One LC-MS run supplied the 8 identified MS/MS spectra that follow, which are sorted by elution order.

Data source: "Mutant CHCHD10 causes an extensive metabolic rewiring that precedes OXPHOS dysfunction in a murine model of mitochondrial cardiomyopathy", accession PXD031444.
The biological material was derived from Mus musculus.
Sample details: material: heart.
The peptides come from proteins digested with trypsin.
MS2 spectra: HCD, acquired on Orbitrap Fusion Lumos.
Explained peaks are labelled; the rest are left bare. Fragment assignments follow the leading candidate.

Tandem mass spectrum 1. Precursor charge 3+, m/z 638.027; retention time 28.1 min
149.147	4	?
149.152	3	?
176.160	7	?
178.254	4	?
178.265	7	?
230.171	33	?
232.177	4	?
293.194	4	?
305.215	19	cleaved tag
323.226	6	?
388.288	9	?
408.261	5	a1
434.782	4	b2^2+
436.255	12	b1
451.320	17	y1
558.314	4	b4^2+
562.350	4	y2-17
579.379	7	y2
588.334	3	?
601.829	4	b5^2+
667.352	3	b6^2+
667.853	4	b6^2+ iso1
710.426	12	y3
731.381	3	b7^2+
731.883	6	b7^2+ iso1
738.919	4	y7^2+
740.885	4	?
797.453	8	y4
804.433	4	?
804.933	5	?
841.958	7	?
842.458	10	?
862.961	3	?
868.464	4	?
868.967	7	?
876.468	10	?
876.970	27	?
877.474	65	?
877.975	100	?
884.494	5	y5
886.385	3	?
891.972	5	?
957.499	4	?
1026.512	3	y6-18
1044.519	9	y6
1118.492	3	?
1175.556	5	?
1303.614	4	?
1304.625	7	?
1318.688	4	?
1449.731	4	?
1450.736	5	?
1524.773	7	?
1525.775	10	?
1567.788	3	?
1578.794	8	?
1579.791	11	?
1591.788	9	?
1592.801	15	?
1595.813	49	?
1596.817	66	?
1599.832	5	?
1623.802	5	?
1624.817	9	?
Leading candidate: (tmtpro)-MK(tmtpro)C(cam)SSMQK(tmtpro) (prob. 0.99)

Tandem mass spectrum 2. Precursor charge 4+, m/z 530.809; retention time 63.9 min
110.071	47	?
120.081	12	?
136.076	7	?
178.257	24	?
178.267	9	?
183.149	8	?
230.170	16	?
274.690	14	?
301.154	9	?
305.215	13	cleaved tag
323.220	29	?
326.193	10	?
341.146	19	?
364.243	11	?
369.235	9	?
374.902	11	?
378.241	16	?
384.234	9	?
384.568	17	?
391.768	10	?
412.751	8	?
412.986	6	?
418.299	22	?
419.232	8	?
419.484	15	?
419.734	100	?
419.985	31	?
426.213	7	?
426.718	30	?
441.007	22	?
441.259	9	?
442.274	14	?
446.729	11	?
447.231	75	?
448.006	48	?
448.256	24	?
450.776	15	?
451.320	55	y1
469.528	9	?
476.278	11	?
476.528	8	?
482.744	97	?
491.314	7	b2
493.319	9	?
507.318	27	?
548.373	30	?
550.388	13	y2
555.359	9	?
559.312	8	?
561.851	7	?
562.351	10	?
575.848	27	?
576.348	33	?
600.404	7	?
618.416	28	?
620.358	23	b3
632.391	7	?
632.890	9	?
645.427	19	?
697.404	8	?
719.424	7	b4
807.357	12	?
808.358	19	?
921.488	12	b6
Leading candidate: (tmtpro)-SVEVSDPVPAGDLVK(tmtpro) (prob. 0.90)

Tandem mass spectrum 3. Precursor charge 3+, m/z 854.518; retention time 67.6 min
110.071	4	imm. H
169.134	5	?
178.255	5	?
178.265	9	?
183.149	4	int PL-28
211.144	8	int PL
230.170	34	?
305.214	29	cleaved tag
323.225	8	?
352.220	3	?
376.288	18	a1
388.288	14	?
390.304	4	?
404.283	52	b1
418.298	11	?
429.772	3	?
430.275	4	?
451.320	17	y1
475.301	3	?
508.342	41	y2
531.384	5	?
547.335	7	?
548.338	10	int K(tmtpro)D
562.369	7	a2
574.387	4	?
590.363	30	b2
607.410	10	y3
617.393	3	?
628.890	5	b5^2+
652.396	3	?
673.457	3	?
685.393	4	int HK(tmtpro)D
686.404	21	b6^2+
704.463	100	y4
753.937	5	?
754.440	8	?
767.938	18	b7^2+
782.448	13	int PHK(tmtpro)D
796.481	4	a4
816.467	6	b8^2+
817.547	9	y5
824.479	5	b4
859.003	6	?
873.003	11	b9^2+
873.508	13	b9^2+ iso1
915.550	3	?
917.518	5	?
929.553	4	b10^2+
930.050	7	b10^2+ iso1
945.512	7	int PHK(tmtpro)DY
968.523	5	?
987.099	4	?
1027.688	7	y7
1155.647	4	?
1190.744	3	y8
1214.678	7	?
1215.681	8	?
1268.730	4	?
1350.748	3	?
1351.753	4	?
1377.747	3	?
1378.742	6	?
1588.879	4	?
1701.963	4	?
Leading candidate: (tmtpro)-VWPHK(tmtpro)DYPLIPVGK(tmtpro) (prob. 0.99)

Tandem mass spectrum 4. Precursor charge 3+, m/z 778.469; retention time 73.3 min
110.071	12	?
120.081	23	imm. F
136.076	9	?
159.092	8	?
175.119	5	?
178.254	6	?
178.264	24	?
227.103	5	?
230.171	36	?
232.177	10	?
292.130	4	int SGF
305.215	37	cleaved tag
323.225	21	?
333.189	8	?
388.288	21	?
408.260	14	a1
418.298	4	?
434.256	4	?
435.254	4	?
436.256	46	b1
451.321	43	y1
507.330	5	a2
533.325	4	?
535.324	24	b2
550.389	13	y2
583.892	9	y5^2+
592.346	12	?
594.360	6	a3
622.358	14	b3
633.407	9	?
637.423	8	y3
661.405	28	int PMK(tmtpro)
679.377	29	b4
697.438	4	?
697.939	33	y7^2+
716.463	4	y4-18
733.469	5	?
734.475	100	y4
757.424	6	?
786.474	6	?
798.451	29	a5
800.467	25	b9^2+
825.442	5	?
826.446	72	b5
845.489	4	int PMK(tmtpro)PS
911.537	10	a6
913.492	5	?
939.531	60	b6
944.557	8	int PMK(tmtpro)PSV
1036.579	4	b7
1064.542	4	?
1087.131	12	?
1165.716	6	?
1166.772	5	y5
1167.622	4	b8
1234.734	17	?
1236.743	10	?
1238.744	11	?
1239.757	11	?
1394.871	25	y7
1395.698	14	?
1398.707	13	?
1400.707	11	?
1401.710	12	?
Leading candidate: (tmtpro)-MVSGFIPMK(tmtpro)PSVK(tmtpro) (prob. 0.99)

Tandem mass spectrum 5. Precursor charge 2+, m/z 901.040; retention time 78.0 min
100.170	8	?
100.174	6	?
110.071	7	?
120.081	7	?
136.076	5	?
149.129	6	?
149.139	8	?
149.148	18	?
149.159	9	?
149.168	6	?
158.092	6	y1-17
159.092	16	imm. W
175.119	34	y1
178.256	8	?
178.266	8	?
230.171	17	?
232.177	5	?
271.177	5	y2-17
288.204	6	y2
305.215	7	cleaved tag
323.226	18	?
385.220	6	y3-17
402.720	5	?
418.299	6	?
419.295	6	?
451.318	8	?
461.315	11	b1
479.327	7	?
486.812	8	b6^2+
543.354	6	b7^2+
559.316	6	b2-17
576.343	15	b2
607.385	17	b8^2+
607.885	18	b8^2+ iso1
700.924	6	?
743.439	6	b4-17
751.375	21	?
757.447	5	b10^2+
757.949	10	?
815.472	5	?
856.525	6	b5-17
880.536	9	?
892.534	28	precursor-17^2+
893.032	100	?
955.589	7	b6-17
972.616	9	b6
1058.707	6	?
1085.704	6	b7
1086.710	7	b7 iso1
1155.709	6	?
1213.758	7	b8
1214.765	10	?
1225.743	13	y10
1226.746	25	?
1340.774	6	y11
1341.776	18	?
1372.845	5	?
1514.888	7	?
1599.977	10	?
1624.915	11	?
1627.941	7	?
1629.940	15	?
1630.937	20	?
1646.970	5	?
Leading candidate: (tmtpro)-RDALLVIQWNIR (prob. 0.99)

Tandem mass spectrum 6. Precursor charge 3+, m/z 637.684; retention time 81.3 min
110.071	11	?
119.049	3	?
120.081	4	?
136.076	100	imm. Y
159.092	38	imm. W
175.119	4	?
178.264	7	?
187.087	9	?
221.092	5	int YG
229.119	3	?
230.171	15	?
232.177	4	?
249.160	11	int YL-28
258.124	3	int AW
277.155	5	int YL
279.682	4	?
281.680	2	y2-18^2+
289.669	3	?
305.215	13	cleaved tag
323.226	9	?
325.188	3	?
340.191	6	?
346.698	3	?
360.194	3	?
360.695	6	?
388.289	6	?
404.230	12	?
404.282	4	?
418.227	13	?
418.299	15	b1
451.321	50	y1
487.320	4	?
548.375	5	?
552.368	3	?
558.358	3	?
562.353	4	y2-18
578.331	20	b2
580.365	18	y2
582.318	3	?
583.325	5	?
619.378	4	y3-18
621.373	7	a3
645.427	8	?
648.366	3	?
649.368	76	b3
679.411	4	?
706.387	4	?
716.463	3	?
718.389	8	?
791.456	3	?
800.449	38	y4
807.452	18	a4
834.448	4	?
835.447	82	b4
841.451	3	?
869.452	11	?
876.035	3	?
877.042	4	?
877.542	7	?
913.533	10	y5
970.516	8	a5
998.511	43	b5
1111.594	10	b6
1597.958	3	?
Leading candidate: (tmtpro)-LC(cam)AWYLYGEK(tmtpro) (prob. 0.99)

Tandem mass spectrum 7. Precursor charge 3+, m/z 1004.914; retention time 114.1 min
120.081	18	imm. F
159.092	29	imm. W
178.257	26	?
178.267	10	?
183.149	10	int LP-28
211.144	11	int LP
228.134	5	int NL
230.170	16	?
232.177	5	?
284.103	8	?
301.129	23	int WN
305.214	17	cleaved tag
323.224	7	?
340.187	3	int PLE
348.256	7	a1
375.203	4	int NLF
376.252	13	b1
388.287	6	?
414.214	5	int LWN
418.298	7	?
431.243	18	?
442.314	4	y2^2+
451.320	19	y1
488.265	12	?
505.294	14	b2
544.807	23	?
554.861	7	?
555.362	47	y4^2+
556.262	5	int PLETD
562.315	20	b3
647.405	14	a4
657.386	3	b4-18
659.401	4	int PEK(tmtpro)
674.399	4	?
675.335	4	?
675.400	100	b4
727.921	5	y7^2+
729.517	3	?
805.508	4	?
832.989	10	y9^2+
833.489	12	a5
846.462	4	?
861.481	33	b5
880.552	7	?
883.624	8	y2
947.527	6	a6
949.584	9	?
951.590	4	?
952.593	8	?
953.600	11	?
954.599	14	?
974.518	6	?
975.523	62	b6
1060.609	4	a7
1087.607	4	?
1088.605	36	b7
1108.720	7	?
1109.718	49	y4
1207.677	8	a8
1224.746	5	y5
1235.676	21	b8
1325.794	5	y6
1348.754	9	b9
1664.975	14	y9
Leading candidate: (tmtpro)-AEGLWNLFLPLETDPEK(tmtpro)K(tmtpro) (prob. 0.99)

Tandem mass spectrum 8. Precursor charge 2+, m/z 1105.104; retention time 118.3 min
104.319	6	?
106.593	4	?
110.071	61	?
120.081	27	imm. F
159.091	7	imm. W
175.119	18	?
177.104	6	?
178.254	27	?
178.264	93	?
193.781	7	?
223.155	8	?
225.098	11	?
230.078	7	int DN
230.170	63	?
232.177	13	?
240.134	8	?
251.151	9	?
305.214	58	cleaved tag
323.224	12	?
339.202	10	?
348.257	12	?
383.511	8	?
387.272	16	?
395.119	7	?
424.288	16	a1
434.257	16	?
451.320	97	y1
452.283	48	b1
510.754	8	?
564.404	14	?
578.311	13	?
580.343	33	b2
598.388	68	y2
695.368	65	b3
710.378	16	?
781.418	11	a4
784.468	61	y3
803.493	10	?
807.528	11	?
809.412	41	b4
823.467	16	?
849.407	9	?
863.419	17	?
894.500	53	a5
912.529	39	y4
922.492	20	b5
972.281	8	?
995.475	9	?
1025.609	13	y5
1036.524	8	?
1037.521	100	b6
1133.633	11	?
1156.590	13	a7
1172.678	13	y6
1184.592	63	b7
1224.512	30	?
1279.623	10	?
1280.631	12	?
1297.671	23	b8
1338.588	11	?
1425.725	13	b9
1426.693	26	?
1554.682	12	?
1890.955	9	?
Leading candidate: (tmtpro)-FQDNLDFIQWFK(tmtpro) (prob. 0.99)